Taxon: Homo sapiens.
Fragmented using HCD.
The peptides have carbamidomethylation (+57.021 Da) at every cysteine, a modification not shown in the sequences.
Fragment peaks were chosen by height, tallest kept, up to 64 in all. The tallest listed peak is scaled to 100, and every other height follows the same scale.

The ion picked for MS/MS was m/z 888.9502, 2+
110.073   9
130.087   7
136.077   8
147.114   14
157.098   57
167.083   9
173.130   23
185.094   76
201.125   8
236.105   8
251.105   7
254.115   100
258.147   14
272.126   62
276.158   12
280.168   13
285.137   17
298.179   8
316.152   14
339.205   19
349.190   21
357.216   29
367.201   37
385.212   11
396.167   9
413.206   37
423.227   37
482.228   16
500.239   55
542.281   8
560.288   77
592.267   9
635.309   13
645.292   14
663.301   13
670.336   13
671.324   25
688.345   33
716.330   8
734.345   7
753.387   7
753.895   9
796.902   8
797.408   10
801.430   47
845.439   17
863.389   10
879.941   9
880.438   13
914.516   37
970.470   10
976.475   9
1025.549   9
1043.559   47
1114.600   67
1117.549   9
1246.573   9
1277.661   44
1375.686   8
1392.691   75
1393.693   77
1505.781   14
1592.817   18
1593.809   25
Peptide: SPSIDYAELLQHFEK (confidence 99%)
Mods: none
Molecular formula: C81H121N19O26
Calculated mass: 1775.8730 Da
Precursor error: +7.2 ppm
Explained intensity: 93%
Protein's organism: Homo sapiens
Observed mass: 1775.886 Da
Order not fixed by the main ion series: none
Identified fragments: 110.073 Imm-H | 130.087 y1-NH3 | 136.077 Imm-Y | 147.114 y1 | 157.098 a2 | 167.083 b2-H2O | 173.130 internal-SI-CO | 185.094 b2 | 201.125 internal-SI | 254.115 b3-H2O | 258.147 y2-H2O | 272.126 b3 | 276.158 y2 | 280.168 internal-PSI-H2O | 285.137 internal-HF | 298.179 internal-PSI | 316.152 internal-SID | 357.216 a4 | 367.201 b4-H2O | 385.212 b4 | 413.206 internal-PSID | 423.227 y3 | 482.228 b5-H2O | 500.239 b5 | 542.281 y4-H2O | 560.288 y4 | 635.309 a6 | 645.292 b6-H2O | 663.301 b6 | 670.336 y5-H2O | 671.324 y5-NH3 | 688.345 y5 | 716.330 b7-H2O | 734.345 b7 | 753.387 y12^2+ | 753.895 y12^2+ M+1 | 796.902 y13^2+ | 797.408 y13^2+ M+1 | 801.430 y6 | 845.439 y14^2+ | 863.389 b8 | 879.941 parent-H2O^2+ | 880.438 parent-NH3^2+ | 914.516 y7 | 976.475 b9 | 1025.549 y8-H2O | 1043.559 y8 | 1114.600 y9 | 1277.661 y10 | 1392.691 y11 | 1393.693 y11 M+1 | 1505.781 y12 | 1592.817 y13 | 1593.809 y13 M+1